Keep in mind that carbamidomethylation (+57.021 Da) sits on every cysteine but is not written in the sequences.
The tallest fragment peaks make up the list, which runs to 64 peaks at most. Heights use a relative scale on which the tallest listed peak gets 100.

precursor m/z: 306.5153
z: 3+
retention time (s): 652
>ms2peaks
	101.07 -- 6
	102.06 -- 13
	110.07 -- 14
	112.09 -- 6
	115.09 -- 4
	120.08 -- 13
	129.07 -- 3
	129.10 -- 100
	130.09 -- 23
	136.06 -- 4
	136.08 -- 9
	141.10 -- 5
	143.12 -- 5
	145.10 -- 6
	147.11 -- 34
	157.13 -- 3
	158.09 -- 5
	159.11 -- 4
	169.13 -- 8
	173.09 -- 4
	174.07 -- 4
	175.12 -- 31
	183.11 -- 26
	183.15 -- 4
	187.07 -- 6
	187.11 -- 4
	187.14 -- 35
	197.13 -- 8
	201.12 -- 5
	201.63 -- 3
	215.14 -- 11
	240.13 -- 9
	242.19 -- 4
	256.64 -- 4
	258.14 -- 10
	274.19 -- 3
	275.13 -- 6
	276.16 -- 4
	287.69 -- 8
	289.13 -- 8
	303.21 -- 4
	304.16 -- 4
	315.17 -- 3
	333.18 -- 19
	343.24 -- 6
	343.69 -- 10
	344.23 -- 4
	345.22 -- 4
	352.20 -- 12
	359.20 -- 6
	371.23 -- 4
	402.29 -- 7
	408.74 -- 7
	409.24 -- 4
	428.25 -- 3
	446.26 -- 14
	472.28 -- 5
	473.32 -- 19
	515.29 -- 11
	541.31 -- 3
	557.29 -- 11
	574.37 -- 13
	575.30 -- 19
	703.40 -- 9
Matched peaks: y1 +K = 147.11, y2 +E = 276.16, y3 +G = 333.18, y4 +L = 446.26, y6 +KE = 703.40, y6^2 = 352.20, y7^2 +L = 408.74, b2 +TL = 215.14, b3 +K = 343.24, b4 +E = 472.28, y1-H2O = 129.10, y1-NH3 = 130.09, y2-H2O = 258.14, y3-H2O = 315.17, y4-H2O = 428.25, y5-H2O = 557.29, y6-NH3^2 = 343.69, b2-H2O = 197.13, a2 = 187.14, LKE internal = 371.23, Imm-E = 102.06
Plausible peptides:
- TLKELGEK 0.99
Formula: C40H72N10O14; Calculated mass: 916.5229 Da; Precursor mass error: +1.2 ppm; Matched intensity: 51%; Backbone bonds with an ion: 7 of 7; Species: Homo sapiens; Precursor neutral mass: 916.524 Da; Residues the ladder does not order: none

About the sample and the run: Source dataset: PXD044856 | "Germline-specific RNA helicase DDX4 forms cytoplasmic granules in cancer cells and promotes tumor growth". The sample was obtained from Homo sapiens. Recorded for this sample: treatment: anti-DDX4 immunoprecipitation; extract: immunoprecipitate. The proteins were cleaved with trypsin. Peptides were fragmented with HCD and the spectra were recorded on LTQ Orbitrap Elite.